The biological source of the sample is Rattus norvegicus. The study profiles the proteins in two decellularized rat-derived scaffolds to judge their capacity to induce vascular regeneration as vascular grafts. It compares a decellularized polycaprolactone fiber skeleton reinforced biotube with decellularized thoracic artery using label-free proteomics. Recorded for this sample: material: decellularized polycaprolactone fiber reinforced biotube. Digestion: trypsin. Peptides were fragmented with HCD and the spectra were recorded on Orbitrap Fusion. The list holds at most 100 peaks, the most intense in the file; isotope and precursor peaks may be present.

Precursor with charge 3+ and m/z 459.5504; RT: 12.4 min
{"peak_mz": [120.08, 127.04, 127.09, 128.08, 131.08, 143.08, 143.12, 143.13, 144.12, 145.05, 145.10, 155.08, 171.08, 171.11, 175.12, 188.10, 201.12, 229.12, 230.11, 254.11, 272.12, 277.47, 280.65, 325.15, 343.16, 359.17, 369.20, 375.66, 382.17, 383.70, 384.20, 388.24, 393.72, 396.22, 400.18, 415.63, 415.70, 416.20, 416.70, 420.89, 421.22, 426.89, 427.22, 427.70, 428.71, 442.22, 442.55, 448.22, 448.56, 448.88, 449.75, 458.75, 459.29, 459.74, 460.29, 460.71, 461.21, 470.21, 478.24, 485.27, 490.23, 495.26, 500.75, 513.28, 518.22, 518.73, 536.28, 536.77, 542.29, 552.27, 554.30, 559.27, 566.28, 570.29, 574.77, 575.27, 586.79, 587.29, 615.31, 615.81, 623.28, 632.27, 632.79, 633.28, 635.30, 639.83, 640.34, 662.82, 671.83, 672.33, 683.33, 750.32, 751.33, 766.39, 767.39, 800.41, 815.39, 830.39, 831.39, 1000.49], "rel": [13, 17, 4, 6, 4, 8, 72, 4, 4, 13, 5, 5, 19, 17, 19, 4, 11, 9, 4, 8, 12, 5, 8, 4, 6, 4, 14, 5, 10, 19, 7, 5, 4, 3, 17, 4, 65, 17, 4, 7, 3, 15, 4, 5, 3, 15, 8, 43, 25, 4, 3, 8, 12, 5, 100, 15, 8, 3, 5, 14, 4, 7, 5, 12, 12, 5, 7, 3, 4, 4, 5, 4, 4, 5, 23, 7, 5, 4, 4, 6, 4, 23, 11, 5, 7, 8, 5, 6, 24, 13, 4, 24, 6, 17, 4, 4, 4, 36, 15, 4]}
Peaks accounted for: 175.12 y1 +R, 388.24 y3 +GR, 280.65 y5++ +GD, 518.22 y10++, 574.77 y11++ +L, 632.27 y12++ +D, 229.12 b2 +LD, 542.29 y5-H2O, 623.28 y12-H2O++, 201.12 a2, 518.73 y10++ isotope, 575.27 y11++ isotope
Possible sequences:
1) LDLDTSGDGDGRR: 0.90
PTMs: none
Formula: C53H89N19O24
Intensity explained: 12%
Order taken from the database: D4-D8, G9-D10, G11-R12